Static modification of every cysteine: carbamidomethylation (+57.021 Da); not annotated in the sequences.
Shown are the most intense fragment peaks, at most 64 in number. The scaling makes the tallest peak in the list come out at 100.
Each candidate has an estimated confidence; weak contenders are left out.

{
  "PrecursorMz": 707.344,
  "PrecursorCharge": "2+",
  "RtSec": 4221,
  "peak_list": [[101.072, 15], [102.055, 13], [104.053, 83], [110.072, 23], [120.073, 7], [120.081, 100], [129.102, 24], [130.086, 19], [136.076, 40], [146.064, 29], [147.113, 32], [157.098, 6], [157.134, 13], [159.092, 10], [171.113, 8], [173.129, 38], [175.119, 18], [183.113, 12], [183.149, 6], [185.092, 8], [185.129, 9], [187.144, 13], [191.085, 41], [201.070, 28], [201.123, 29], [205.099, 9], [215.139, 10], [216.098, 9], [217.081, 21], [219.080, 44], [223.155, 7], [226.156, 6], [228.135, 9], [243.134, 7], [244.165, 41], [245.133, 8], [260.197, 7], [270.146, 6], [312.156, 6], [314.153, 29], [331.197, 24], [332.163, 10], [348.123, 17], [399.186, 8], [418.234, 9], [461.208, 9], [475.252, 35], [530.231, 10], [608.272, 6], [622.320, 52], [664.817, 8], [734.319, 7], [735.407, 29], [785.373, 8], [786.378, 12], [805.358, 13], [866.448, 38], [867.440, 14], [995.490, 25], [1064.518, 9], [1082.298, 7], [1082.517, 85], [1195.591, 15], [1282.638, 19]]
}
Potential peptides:
1. MSISEMLFGSSPK - 0.99
Mods: none; Formula: C61H100N14O20S2; Calculated monoisotopic mass: 1412.6680 Da; Matched intensity: 74%; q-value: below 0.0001; Order taken from the database: none
Assignments:
  120.081 immonium F
  1082.517 y10
  104.053 immonium M
  622.320 y6
  219.080 b2
  191.085 a2
  244.165 y2
  866.448 y8
  173.129 int. SI-CO
  475.252 y5
  147.113 y1
  314.153 b3-H2O
  735.407 y7
  201.123 int. SI
  201.070 b2-H2O
  995.490 y9
  129.102 y1-H2O
  331.197 y3
  217.081 int. SE
  1282.638 y12
  130.086 y1-NH3
  348.123 int. SEM
  1195.591 y11
  102.055 immonium E
  183.113 int. SI-H2O
  332.163 b3
  530.231 b5-H2O
  461.208 int. ISEM
  205.099 int. FG
  418.234 y4
  1064.518 y10-H2O
  185.092 int. SP
  245.133 int. ML
  226.156 y2-H2O
  157.098 int. SP-CO

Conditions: Proteolysis: trypsin. Peptides were fragmented with HCD.